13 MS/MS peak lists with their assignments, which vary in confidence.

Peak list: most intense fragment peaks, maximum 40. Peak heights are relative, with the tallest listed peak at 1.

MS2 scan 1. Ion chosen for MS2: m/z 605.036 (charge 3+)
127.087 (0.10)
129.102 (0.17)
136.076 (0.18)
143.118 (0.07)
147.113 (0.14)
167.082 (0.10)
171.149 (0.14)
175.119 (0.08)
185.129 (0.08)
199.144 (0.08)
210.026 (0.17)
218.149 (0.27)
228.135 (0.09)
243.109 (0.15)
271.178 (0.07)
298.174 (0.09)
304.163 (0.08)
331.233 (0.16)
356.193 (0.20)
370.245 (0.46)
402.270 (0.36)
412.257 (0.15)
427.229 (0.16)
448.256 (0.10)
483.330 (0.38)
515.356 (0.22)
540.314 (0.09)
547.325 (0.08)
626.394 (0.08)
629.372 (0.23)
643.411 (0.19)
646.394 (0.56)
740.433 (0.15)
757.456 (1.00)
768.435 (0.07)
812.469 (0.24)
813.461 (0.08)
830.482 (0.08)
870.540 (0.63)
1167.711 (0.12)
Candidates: {"VVK[Carbamyl]LYPSILNQIAIAK": "likely, 80%", "[Carbamyl]-VVKLYPSILNQIAIAK": "long shot, 10%"}
Same sequence; the site is what is uncertain.
Fragment matches (top candidate): 147.11 [y(1)]; 218.15 [y(2)]; 331.23 [y(3)]; 402.27 [y(4)]; 515.36 [y(5)]; 643.41 [y(6)]; 757.46 [y(7)]; 870.54 [y(8)]; 1167.71 [y(11)]; 199.14 [b(2)]; 370.25 [b(3)]; 483.33 [b(4)]; 646.39 [b(5)]; 830.48 [b(7)]; 129.10 [y(1)-H2O]; 626.39 [y(6)-NH3]; 740.43 [y(7)-NH3]; 629.37 [b(5)-NH3]; 812.47 [b(7)-H2O]; 171.15 [a(2)]; 185.13 [int(IA)]; 228.14 [int(LN)]; 243.11 [int(NQ)]; 271.18 [int(VK[Carbamyl])]; 298.17 [int(PSI)]; 356.19 [int(LNQ)]; 427.23 [int(NQIA)]; 448.26 [int(K[Carbamyl]LY)]; 547.33 [int(VK[Carbamyl]LY)]; 136.08 [imm(Y)]

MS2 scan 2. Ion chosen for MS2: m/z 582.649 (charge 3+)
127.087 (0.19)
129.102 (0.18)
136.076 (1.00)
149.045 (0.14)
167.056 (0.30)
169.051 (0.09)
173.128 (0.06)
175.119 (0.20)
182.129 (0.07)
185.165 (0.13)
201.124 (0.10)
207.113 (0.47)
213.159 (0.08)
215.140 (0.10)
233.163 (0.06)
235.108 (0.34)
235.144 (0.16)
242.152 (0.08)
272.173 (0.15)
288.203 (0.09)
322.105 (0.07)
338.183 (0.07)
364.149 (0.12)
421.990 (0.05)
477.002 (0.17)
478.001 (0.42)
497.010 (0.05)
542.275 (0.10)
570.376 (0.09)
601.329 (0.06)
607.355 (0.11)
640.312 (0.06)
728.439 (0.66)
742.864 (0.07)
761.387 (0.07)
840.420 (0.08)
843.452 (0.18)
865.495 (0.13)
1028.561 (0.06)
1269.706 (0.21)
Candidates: {"YAELGALYHPTAK[Carbamyl]LR": "very likely, 85%"}
Fragment matches: 175.12 [y(1)]; 288.20 [y(2)]; 728.44 [y(6)]; 865.50 [y(7)]; 1028.56 [y(8)]; 1269.71 [y(11)]; 235.11 [b(2)]; 364.15 [b(3)]; 207.11 [a(2)]; 242.15 [int(LGA)]; 136.08 [imm(Y)]

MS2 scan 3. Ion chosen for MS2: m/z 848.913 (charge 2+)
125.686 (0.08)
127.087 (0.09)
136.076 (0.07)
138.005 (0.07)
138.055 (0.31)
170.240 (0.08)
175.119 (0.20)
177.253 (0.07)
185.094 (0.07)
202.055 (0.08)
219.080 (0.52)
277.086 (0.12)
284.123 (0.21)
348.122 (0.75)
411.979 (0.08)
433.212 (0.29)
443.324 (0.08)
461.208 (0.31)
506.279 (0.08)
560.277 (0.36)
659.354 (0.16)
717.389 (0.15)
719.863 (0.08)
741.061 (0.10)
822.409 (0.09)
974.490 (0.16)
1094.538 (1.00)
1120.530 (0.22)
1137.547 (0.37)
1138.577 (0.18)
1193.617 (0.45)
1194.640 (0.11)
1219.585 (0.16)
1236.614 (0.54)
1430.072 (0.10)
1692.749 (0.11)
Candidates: {"AM[Oxidation]EIVYQEEELK[Carbamyl]R": "very likely, 85%"}
Fragment matches: 175.12 [y(1)]; 717.39 [y(5)]; 974.49 [y(7)]; 1137.55 [y(8)]; 1236.61 [y(9)]; 219.08 [b(2)]; 348.12 [b(3)]; 461.21 [b(4)]; 560.28 [b(5)]; 1120.53 [y(8)-NH3]; 1219.59 [y(9)-NH3]; 284.12 [b(3)-CH4SO]; 433.21 [a(4)]; 277.09 [int(M[Oxidation]E)]; 136.08 [imm(Y)]

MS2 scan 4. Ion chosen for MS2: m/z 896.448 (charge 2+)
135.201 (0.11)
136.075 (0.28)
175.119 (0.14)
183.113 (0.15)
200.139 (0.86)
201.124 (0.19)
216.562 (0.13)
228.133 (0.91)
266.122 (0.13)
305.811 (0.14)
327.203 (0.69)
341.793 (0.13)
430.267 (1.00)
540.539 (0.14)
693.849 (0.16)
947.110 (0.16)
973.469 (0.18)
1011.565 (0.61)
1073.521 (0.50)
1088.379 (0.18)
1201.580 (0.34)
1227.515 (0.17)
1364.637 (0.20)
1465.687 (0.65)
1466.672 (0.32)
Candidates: {"NLVTYQTD[Carbamidomethyl]ANGQPVSK": "long shot, 35%"}
Fragment matches: 430.27 [y(4)]; 1073.52 [y(10)]; 1201.58 [y(11)]; 1364.64 [y(12)]; 1465.69 [y(13)]; 228.13 [b(2)]; 327.20 [b(3)]; 200.14 [a(2)]; 183.11 [int(VT-H2O)]; 201.12 [int(VT)]; 136.08 [imm(Y)]

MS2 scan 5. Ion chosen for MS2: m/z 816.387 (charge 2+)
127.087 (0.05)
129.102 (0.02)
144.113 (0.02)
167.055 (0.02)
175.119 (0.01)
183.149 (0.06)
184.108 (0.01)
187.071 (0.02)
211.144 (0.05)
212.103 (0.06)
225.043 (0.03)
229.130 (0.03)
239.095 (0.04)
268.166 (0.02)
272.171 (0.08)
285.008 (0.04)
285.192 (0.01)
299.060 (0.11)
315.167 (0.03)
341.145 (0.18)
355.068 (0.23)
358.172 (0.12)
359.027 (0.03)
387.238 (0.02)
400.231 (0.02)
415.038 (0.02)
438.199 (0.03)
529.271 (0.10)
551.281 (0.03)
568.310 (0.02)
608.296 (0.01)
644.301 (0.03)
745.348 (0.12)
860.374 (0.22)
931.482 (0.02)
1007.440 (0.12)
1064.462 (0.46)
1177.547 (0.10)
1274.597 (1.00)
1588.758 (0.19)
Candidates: {"[Carbamyl]-KGEPLGFDTDEQPR": "toss-up, 55%", "K[Carbamyl]GEPLGFDTDEQPR": "long shot, 35%"}
Same sequence; the site is what is uncertain.
Fragment matches (top candidate): 175.12 [y(1)]; 272.17 [y(2)]; 400.23 [y(3)]; 529.27 [y(4)]; 644.30 [y(5)]; 745.35 [y(6)]; 860.37 [y(7)]; 1007.44 [y(8)]; 1064.46 [y(9)]; 1177.55 [y(10)]; 1274.60 [y(11)]; 229.13 [b(2)]; 358.17 [b(3)]; 568.31 [b(5)]; 212.10 [b(2)-NH3]; 341.15 [b(3)-NH3]; 438.20 [b(4)-NH3]; 551.28 [b(5)-NH3]; 144.11 [a(1)]; 183.15 [int(PL-CO)]; 187.07 [int(GE)]; 211.14 [int(PL)]; 268.17 [int(PLG)]

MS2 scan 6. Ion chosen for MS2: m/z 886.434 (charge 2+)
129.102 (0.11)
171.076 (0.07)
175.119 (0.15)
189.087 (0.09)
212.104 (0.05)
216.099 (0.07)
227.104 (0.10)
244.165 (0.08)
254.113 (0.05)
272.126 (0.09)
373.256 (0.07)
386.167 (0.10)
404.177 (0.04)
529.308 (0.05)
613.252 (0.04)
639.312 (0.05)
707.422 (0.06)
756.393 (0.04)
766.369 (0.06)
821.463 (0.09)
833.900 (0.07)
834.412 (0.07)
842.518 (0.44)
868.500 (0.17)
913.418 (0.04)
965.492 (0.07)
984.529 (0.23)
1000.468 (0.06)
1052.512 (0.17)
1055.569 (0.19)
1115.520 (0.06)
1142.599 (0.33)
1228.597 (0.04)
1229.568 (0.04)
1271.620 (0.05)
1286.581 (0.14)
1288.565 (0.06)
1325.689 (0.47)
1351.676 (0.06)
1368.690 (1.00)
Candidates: {"STTNPESAYNYK[Carbamyl]VVR": "very likely, 90%"}
Fragment matches: 175.12 [y(1)]; 373.26 [y(3)]; 707.42 [y(5)]; 821.46 [y(6)]; 984.53 [y(7)]; 1055.57 [y(8)]; 1142.60 [y(9)]; 1368.69 [y(11)]; 189.09 [b(2)]; 404.18 [b(4)]; 1351.68 [y(11)-NH3]; 834.41 [y(14)-NH3++]; 171.08 [b(2)-H2O]; 272.13 [b(3)-H2O]; 386.17 [b(4)-H2O]; 613.25 [b(6)-NH3]; 212.10 [int(NP)]; 216.10 [int(TN)]; 227.10 [int(PE)]

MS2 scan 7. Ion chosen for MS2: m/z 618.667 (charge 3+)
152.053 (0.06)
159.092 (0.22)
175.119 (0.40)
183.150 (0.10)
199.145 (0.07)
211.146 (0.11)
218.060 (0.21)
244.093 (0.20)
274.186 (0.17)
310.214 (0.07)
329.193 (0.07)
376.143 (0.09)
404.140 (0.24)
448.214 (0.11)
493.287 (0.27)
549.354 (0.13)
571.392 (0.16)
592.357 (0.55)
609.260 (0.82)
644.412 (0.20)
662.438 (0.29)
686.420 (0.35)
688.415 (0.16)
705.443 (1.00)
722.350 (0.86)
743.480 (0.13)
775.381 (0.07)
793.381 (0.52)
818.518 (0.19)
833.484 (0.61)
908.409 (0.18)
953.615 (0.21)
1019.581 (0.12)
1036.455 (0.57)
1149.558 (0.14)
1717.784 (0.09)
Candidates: {"HGDALDLADQILVFK[Carbamyl]R": "very likely, 90%"}
Fragment matches: 175.12 [y(1)]; 493.29 [y(3)]; 592.36 [y(4)]; 705.44 [y(5)]; 818.52 [y(6)]; 609.26 [b(6)]; 722.35 [b(7)]; 793.38 [b(8)]; 908.41 [b(9)]; 1036.46 [b(10)]; 1149.56 [b(11)]; 329.19 [y(2)-NH3]; 688.42 [y(5)-NH3]; 775.38 [b(8)-H2O]; 244.09 [int(DQ)]

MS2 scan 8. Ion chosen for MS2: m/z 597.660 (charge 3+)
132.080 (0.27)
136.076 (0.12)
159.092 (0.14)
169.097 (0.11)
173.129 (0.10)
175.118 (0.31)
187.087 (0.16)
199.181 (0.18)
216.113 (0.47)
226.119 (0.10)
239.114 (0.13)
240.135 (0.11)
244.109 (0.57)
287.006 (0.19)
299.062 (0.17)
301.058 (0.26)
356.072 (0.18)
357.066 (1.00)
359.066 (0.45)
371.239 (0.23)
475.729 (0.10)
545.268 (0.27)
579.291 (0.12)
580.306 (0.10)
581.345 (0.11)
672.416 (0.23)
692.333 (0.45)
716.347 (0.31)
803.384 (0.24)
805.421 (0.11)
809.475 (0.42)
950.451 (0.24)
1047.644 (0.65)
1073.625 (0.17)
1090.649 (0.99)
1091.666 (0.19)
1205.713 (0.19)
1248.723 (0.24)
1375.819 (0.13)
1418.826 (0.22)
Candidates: {"GWEGLSAPAIHGK[Carbamyl]VGLR": "very likely, 85%"}
Fragment matches: 175.12 [y(1)]; 672.42 [y(6)]; 809.48 [y(7)]; 1090.65 [y(10)]; 581.35 [y(11)++]; 1248.72 [y(12)]; 1418.83 [y(14)]; 244.11 [b(2)]; 1073.63 [y(10)-NH3]; 216.11 [a(2)]; 240.14 [int(APA)]; 159.09 [imm(W)]

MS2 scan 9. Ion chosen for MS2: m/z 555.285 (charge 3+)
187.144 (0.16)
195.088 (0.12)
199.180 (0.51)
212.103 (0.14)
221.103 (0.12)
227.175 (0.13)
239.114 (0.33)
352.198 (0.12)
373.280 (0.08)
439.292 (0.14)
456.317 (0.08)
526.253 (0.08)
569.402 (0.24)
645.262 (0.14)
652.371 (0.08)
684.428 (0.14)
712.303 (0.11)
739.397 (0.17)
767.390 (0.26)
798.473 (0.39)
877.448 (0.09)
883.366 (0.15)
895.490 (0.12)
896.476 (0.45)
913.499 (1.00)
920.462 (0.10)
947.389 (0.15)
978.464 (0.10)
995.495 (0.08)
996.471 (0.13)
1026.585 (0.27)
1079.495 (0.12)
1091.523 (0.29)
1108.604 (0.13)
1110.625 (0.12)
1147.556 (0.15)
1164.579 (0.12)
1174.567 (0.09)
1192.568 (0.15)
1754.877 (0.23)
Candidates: no confident match

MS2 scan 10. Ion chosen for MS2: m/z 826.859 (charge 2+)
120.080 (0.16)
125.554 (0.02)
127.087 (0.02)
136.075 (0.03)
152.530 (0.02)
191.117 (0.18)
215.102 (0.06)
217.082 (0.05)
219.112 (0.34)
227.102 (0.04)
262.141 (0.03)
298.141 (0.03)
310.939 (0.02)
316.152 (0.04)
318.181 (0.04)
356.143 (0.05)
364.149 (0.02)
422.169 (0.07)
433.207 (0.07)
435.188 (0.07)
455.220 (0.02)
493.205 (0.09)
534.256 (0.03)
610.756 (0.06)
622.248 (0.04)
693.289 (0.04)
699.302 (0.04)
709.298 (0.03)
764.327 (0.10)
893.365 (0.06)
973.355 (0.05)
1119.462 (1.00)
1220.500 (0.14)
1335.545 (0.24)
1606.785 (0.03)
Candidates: {"FAVDTPEEAAEAC[Carbamidomethyl]DK": "near certain, 99%"}
Fragment matches: 262.14 [y(2)]; 422.17 [y(3)]; 493.21 [y(4)]; 622.25 [y(5)]; 693.29 [y(6)]; 764.33 [y(7)]; 893.37 [y(8)]; 1119.46 [y(10)]; 1220.50 [y(11)]; 610.76 [y(11)++]; 1335.55 [y(12)]; 219.11 [b(2)]; 318.18 [b(3)]; 433.21 [b(4)]; 534.26 [b(5)]; 709.30 [y(13)-NH3++]; 191.12 [a(2)]; 215.10 [int(VD)]; 217.08 [int(DT)]; 227.10 [int(PE)]; 298.14 [int(VDT-H2O)]; 316.15 [int(VDT)]; 356.14 [int(PEE)]; 120.08 [imm(F)]

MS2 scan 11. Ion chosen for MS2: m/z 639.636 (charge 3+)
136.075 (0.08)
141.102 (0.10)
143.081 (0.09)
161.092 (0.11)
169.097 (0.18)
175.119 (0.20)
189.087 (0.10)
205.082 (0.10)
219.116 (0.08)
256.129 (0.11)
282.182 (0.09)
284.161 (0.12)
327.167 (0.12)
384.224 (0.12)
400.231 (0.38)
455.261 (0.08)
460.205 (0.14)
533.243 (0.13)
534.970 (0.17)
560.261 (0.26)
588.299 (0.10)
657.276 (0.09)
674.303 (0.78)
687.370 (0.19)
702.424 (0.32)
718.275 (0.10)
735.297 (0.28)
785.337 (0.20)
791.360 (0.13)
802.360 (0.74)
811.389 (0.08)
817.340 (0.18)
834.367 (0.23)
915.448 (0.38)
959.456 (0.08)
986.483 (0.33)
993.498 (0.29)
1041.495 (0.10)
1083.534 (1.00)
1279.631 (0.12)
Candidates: {"M[Oxidation]VDK[Carbamyl]SDVPALQNC[Carbamidomethyl]PQR": "likely, 80%", "[Carbamyl]-M[Oxidation]VDKSDVPALQNC[Carbamidomethyl]PQR": "long shot, 10%"}
Same sequence; the site is what is uncertain.
Fragment matches (top candidate): 175.12 [y(1)]; 400.23 [y(3)]; 560.26 [y(4)]; 674.30 [y(5)]; 802.36 [y(6)]; 915.45 [y(7)]; 986.48 [y(8)]; 1083.53 [y(9)]; 533.24 [b(4)]; 735.30 [b(6)]; 834.37 [b(7)]; 657.28 [y(5)-NH3]; 785.34 [y(6)-NH3]; 1279.63 [y(11)-H2O]; 718.28 [b(6)-NH3]; 817.34 [b(7)-NH3]; 219.12 [a(2)]; 141.10 [int(PA-CO)]; 169.10 [int(PA)]; 282.18 [int(PAL)]

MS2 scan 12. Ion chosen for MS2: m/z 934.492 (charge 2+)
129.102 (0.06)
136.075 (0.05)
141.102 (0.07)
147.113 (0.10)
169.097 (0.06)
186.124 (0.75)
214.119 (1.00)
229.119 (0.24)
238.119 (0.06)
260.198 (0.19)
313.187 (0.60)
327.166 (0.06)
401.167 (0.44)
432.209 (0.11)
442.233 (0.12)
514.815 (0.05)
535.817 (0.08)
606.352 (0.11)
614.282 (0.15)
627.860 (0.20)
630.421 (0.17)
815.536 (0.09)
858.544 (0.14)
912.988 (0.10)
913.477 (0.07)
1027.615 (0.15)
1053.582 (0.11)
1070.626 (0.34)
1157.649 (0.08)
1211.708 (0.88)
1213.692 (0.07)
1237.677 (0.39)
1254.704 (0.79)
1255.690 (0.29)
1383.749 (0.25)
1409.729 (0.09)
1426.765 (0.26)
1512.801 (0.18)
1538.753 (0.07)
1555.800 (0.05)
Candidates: {"NVVEGDPSPDGK[Carbamyl]GTLVIK": "very likely, 90%"}
Fragment matches: 147.11 [y(1)]; 260.20 [y(2)]; 630.42 [y(6)]; 858.54 [y(8)]; 1070.63 [y(10)]; 535.82 [y(10)++]; 1157.65 [y(11)]; 1254.70 [y(12)]; 627.86 [y(12)++]; 1426.77 [y(14)]; 1555.80 [y(15)]; 214.12 [b(2)]; 313.19 [b(3)]; 442.23 [b(4)]; 614.28 [b(6)]; 129.10 [y(1)-H2O]; 1053.58 [y(10)-NH3]; 1237.68 [y(12)-NH3]; 1409.73 [y(14)-NH3]; 1538.75 [y(15)-NH3]; 186.12 [a(2)]; 229.12 [int(VE)]; 401.17 [int(VEGD)]

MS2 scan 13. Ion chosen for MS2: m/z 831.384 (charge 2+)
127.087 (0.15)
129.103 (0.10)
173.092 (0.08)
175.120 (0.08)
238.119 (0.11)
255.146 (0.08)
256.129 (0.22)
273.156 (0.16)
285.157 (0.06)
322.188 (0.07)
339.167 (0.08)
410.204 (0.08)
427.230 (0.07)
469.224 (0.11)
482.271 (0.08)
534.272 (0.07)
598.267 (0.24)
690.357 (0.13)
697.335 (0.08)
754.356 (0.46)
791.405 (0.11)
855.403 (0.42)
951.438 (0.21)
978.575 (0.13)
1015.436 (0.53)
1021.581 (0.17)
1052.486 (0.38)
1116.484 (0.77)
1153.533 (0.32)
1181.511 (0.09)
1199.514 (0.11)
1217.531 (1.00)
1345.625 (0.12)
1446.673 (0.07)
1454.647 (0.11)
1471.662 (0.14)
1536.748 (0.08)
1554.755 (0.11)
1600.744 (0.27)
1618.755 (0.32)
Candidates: {"ATTK[Carbamyl]TTC[Carbamidomethyl]TGVEM[Oxidation]FR": "very likely, 90%"}
Fragment matches: 175.12 [y(1)]; 322.19 [y(2)]; 469.22 [y(3)]; 598.27 [y(4)]; 697.34 [y(5)]; 754.36 [y(6)]; 855.40 [y(7)]; 1015.44 [y(8)]; 1116.48 [y(9)]; 1217.53 [y(10)]; 173.09 [b(2)]; 534.27 [y(4)-CH4SO]; 690.36 [y(6)-CH4SO]; 791.41 [y(7)-CH4SO]; 951.44 [y(8)-CH4SO]; 1052.49 [y(9)-CH4SO]; 1153.53 [y(10)-CH4SO]; 1199.51 [y(10)-H2O]; 1471.66 [y(12)-H2O]; 256.13 [b(3)-H2O]; 427.23 [b(4)-H2O]; 255.15 [int(TK[Carbamyl]-H2O)]; 273.16 [int(TK[Carbamyl])]

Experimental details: Material from Pseudomonas aeruginosa BWHPSA046 was analysed. Protease used: trypsin. Run on Q Exactive Plus. Processing: isotope clusters collapsed and converted to charge 1; other peaks left as measured.